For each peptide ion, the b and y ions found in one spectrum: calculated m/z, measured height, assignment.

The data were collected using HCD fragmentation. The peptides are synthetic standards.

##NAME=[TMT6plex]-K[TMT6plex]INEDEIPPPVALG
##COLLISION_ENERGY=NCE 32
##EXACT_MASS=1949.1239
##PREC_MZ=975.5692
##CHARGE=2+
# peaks
	189.123 / 1 <y2+>
	260.160 / 2 <y3+>
	456.282 / 9 <y5+>
	553.334 / 56 <y6+>
	587.428 / 10 <b1+>
	650.387 / 100 <y7+>
	650.879 / 57 <b7++>
	699.406 / 42 <b8++>
	700.512 / 5 <b2+>
	747.932 / 5 <b9++>
	814.555 / 3 <b3+>
	845.993 / 1 <b11++>
	881.511 / 1 <b12++>
	943.598 / 4 <b4+>
	1058.625 / 20 <b5+>
	1187.667 / 61 <b6+>
	1300.751 / 56 <b7+>
	1397.804 / 2 <b8+>
$$$$

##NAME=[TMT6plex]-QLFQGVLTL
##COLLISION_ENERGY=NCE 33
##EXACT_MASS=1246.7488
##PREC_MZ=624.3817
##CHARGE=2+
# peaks
	132.102 / 8 <y1+>
	233.150 / 62 <y2+>
	346.234 / 6 <y3+>
	358.229 / 8 <b1+>
	471.313 / 20 <b2+>
	618.381 / 27 <b3+>
	746.440 / 30 <b4+>
	803.461 / 97 <b5+>
	902.530 / 100 <b6+>
	1015.614 / 30 <b7+>
$$$$

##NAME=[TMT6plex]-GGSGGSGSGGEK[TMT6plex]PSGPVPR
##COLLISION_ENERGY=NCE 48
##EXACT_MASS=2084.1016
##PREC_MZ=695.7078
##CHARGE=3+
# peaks
	175.119 / 85 <y1+>
	272.172 / 100 <y2+>
	287.192 / 37 <b1+>
	344.213 / 30 <b2+>
	431.245 / 36 <b3+>
	468.293 / 31 <y4+>
	488.267 / 28 <b4+>
	525.314 / 31 <y5+>
	533.832 / 12 <y8++>
	545.288 / 40 <b5+>
	612.346 / 16 <y6+>
	626.864 / 4 <y10++>
	632.320 / 33 <b6+>
	655.375 / 4 <y11++>
	688.862 / 39 <b12++>
	689.342 / 46 <b7+>
	709.399 / 84 <y7+>
	727.402 / 6 <y13++>
	776.374 / 21 <b8+>
	780.905 / 10 <b14++>
	809.415 / 19 <b15++>
	827.939 / 4 <y16++>
	833.395 / 15 <b9+>
	890.417 / 21 <b10+>
	1019.459 / 37 <b11+>
	1066.657 / 4 <y8+>
	1309.743 / 6 <y11+>
$$$$

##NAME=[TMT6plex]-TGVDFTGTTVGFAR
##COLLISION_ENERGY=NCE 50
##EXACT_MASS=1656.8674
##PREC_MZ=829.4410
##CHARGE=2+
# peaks
	175.119 / 77 <y1+>
	246.156 / 12 <y2+>
	331.218 / 38 <b1+>
	388.239 / 54 <b2+>
	393.224 / 5 <y3+>
	450.246 / 9 <y4+>
	487.308 / 25 <b3+>
	549.314 / 5 <y5+>
	602.335 / 100 <b4+>
	650.362 / 3 <y6+>
	749.403 / 15 <b5+>
	751.410 / 2 <y7+>
	808.431 / 3 <y8+>
	850.451 / 5 <b6+>
	907.472 / 4 <b7+>
	909.479 / 1 <y9+>
	1008.520 / 1 <b8+>
	1056.547 / 3 <y10+>
$$$$

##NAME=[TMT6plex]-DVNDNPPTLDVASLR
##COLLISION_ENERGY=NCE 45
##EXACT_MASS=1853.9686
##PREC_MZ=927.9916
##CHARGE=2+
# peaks
	175.119 / 45 <y1+>
	288.203 / 7 <y2+>
	345.197 / 100 <b1+>
	375.235 / 6 <y3+>
	444.266 / 17 <b2+>
	446.272 / 7 <y4+>
	545.341 / 48 <y5+>
	558.308 / 18 <b3+>
	660.367 / 4 <y6+>
	673.335 / 50 <b4+>
	773.452 / 2 <y7+>
	787.378 / 22 <b5+>
	874.499 / 2 <y8+>
	884.431 / 2 <b6+>
	971.552 / 4 <y9+>
	1068.605 / 7 <y10+>
	1182.648 / 3 <y11+>
$$$$

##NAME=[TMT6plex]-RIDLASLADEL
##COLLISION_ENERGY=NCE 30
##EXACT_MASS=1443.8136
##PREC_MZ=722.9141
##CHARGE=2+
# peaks
	132.102 / 3 <y1+>
	261.145 / 3 <y2+>
	376.171 / 2 <y3+>
	386.271 / 3 <b1+>
	399.755 / 4 <b5++>
	443.271 / 9 <b6++>
	447.209 / 1 <y4+>
	499.813 / 15 <b7++>
	535.332 / 20 <b8++>
	560.293 / 1 <y5+>
	592.845 / 100 <b9++>
	614.382 / 12 <b3+>
	657.367 / 50 <b10++>
	727.466 / 3 <b4+>
	798.503 / 4 <b5+>
	885.536 / 4 <b6+>
	998.620 / 5 <b7+>
	1069.657 / 5 <b8+>
	1184.684 / 6 <b9+>
	1313.726 / 2 <b10+>
$$$$

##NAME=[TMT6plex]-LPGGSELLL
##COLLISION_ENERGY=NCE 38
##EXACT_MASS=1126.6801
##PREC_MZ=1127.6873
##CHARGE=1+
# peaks
	245.186 / 2 <y2+>
	343.254 / 100 <b1+>
	440.307 / 5 <b2+>
	497.328 / 7 <b3+>
	554.350 / 7 <b4+>
	641.382 / 9 <b5+>
	770.425 / 35 <b6+>
	785.440 / 9 <y8+>
	883.509 / 16 <b7+>
	996.593 / 5 <b8+>
$$$$

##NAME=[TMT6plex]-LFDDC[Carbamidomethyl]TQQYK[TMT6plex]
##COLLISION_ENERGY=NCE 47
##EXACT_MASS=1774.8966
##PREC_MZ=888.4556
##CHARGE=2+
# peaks
	343.254 / 100 <b1+>
	376.276 / 51 <y1+>
	490.323 / 28 <b2+>
	539.339 / 27 <y2+>
	605.350 / 60 <b3+>
	667.398 / 8 <y3+>
	720.377 / 77 <b4+>
	795.456 / 3 <y4+>
	880.407 / 13 <b5+>
	981.455 / 6 <b6+>
	1056.535 / 2 <y6+>
	1109.513 / 5 <b7+>
$$$$

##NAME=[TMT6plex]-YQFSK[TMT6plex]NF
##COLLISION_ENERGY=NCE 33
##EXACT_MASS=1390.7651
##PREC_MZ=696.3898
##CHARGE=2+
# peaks
	393.234 / 100 <b1+>
	521.292 / 84 <b2+>
	556.829 / 53 <b5++>
	613.850 / 80 <b6++>
	637.387 / 25 <y3+>
	668.361 / 25 <b3+>
	724.419 / 56 <y4+>
	755.393 / 20 <b4+>
	871.488 / 51 <y5+>
	999.546 / 53 <y6+>
$$$$

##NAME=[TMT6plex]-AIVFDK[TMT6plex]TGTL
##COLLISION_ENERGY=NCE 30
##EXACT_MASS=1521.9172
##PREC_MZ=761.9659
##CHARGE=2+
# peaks
	301.207 / 62 <b1+>
	414.291 / 77 <b2+>
	513.360 / 54 <b3+>
	566.860 / 46 <b6++>
	617.384 / 38 <b7++>
	645.895 / 31 <b8++>
	660.428 / 8 <b4+>
	696.419 / 54 <b9++>
	748.477 / 100 <y5+>
	775.455 / 85 <b5+>
	863.504 / 23 <y6+>
	1010.572 / 46 <y7+>
	1109.640 / 46 <y8+>
	1222.724 / 38 <y9+>
$$$$

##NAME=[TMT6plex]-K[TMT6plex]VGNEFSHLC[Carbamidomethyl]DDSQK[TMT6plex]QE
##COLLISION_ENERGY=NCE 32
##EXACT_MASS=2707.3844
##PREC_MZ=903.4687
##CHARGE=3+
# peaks
	294.218 / 1 <b1++>
	372.263 / 3 <b3++>
	429.284 / 4 <b4++>
	493.805 / 32 <b5++>
	567.340 / 31 <b6++>
	587.428 / 18 <b1+>
	610.856 / 57 <b7++>
	633.377 / 19 <y3+>
	679.385 / 100 <b8++>
	686.497 / 7 <b2+>
	735.927 / 38 <b9++>
	743.518 / 3 <b3+>
	744.851 / 18 <y10++>
	761.435 / 9 <y4+>
	788.367 / 7 <y11++>
	815.942 / 9 <b10++>
	848.468 / 40 <y5+>
	857.561 / 7 <b4+>
	861.901 / 3 <y12++>
	873.456 / 25 <b11++>
	930.969 / 22 <b12++>
	963.494 / 24 <y6+>
	974.485 / 3 <b13++>
	986.604 / 13 <b5+>
	1038.515 / 4 <b14++>
	1061.489 / 3 <y16++>
	1078.521 / 18 <y7+>
	1133.672 / 13 <b6+>
	1220.704 / 19 <b7+>
	1238.552 / 49 <y8+>
	1351.636 / 24 <y9+>
	1357.763 / 3 <b8+>
	1470.847 / 1 <b9+>
$$$$

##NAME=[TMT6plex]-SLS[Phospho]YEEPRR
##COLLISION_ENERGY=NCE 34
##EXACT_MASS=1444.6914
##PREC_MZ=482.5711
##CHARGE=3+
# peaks
	175.119 / 22 <y1+>
	214.640 / 100 <y3++>
	279.161 / 27 <y4++>
	317.202 / 6 <b1+>
	343.683 / 2 <y5++>
	425.214 / 9 <y6++>
	428.273 / 12 <y3+>
	430.286 / 9 <b2+>
	557.315 / 3 <y4+>
	686.358 / 1 <y5+>
$$$$

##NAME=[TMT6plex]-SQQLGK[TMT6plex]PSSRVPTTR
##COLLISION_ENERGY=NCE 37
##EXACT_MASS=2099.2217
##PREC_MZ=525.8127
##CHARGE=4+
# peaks
	175.119 / 62 <y1+>
	237.637 / 12 <y4++>
	317.202 / 12 <b1+>
	445.261 / 38 <b2+>
	472.282 / 12 <y11+++>
	474.267 / 75 <y4+>
	500.780 / 38 <y9++>
	509.977 / 75 <y12+++>
	550.845 / 100 <b6++>
	573.319 / 88 <b3+>
	595.349 / 25 <y14+++>
	609.028 / 12 <b13+++>
	642.711 / 62 <b14+++>
	686.403 / 25 <b4+>
	707.920 / 25 <y11++>
	743.425 / 12 <b5+>
	764.454 / 12 <b10++>
$$$$